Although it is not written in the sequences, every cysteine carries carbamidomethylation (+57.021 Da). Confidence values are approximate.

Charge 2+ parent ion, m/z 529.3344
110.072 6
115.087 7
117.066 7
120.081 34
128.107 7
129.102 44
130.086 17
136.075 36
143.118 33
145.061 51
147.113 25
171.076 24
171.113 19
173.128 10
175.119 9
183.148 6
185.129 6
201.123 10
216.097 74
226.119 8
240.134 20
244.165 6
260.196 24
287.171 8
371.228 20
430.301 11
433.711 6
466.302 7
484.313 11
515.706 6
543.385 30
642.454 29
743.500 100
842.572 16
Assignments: 147.113 y1 +K; 260.196 y2 +I; 430.301 y4 +GI; 543.385 y5 +L; 642.454 y6 +V; 743.500 y7 +T; 842.572 y8 +V; 145.061 b2 +SG; 216.097 b3 +A; 129.102 y1-18; 130.086 y1-17; 117.066 a2; 143.118 internal-AV-28; 171.113 internal-AV; 173.128 internal-VT-28; 201.123 internal-VT; 371.228 internal-AVTV
Assignment: SGAVTVLGIIK 0.99
Mods: none
Formula: C48H88N12O14
Calculated mass: 1056.6543 Da
Matched intensity: 72%
Neutral mass: 1056.654 Da

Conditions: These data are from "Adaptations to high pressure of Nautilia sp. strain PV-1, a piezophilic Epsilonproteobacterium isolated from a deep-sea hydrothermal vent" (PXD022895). Species: Nautilia sp. PV-1. Cells lysed in Laemmli buffer with sonication and urea, SDS-PAGE gel bands trypsin-digested, peptides desalted on a precolumn and separated on a 75 µm nano column; label-free spectral counting on Q Exactive HF with nanoelectrospray. Experimental condition: strain: PV-1; material: cells; genome: NZ_CP026530. The peptides come from proteins digested with trypsin. Tandem mass spectra were obtained on Q Exactive HF.